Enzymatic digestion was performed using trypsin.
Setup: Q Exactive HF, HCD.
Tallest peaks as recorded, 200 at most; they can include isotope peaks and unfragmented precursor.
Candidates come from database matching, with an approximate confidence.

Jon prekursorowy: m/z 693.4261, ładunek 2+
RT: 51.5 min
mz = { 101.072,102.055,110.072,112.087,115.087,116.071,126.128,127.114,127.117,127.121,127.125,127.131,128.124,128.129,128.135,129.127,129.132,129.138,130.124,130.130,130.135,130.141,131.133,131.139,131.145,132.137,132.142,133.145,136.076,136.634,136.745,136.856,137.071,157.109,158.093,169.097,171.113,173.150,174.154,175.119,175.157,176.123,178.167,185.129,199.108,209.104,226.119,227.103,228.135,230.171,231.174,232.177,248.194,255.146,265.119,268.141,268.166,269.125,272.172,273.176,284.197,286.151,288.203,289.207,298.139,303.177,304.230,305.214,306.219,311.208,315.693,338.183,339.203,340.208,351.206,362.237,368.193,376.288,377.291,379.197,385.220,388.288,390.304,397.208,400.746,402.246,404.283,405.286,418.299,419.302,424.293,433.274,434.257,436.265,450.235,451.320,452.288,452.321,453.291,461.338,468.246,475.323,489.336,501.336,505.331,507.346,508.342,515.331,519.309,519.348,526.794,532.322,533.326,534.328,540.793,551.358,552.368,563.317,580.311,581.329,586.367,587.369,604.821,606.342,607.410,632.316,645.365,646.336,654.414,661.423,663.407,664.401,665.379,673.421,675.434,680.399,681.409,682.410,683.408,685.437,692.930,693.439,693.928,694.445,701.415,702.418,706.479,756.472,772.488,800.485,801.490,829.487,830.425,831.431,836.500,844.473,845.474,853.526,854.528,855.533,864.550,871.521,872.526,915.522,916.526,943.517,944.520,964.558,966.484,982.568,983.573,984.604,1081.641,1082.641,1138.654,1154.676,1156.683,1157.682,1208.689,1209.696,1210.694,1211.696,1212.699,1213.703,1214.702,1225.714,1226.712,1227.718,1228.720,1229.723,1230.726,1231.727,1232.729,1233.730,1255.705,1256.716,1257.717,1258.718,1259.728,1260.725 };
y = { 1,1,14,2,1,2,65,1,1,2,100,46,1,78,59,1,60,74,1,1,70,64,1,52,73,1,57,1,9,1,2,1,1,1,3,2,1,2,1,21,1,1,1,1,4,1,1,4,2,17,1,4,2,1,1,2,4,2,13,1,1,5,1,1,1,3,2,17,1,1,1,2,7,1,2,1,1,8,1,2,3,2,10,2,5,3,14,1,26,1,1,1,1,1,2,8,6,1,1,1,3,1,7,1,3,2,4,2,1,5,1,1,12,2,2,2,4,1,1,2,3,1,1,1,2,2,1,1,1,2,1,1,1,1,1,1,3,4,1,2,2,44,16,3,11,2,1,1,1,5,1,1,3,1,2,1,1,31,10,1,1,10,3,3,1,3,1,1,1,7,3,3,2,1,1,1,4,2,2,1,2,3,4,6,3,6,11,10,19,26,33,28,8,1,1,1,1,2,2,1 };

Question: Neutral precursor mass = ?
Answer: The expression (m/z − 1.00728) × 2 evaluates to 1384.838 Da.

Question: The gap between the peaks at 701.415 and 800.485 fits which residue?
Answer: The spacing comes out at 99.070. That corresponds to valine (V), residue mass 99.068.

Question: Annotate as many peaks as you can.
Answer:
- 101.072: imm Q
- 102.055: imm E
- 112.087: imm R-NH3
- 126.128: tag reporter
- 127.121: tag reporter
- 127.125: tag reporter
- 127.131: tag reporter
- 128.124: tag reporter
- 128.129: tag reporter
- 128.135: tag reporter
- 129.127: tag reporter
- 129.132: tag reporter
- 129.138: tag reporter
- 130.130: tag reporter
- 130.135: tag reporter
- 130.141: tag reporter
- 131.133: tag reporter
- 131.139: tag reporter
- 131.145: tag reporter
- 132.137: tag reporter
- 132.142: tag reporter
- 133.145: tag reporter
- 157.109: y1-H2O+
- 158.093: y1-NH3+
- 175.119: y1+
- 176.123: y1+ 13C
- 268.166: PAV internal
- 284.197: VAI internal
- 286.151: y2-NH3+
- 298.139: EPA internal
- 303.177: y2+
- 305.214: tag ion
- 306.219: tag ion 13C
- 339.203: PAVA internal
- 340.208: PAVA internal 13C
- 376.288: a1+
- 377.291: a1+ 13C
- 385.220: y3-NH3+
- 397.208: EPAV internal
- 402.246: y3+
- 404.283: b1+
- 405.286: b1+ 13C
- 452.288: PAVAI internal
- 453.291: PAVAI internal 13C
- 505.331: a2+
- 515.331: y4+
- 533.326: b2+
- 534.328: b2+ 13C
- 551.358: PAVAIV internal
- 586.367: y5+
- 587.369: y5+ 13C
- 673.421: a4+
- 685.437: y6+
- 701.415: b4+
- 702.418: b4+ 13C
- 756.472: y7+
- 772.488: a5+
- 800.485: b5+
- 801.490: b5+ 13C
- 836.500: y8-NH3+
- 853.526: y8+
- 854.528: y8+ 13C
- 855.533: y8+ 13C2
- 871.521: b6+
- 872.526: b6+ 13C
- 964.558: y9-H2O+
- 982.568: y9+
- 983.573: y9+ 13C
- 984.604: b7+

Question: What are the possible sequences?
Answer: (tmtpro)-VEPAVAIVQR, 0.99

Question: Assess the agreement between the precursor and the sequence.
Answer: m/z (calc) = 693.4254; error = +1.0 ppm.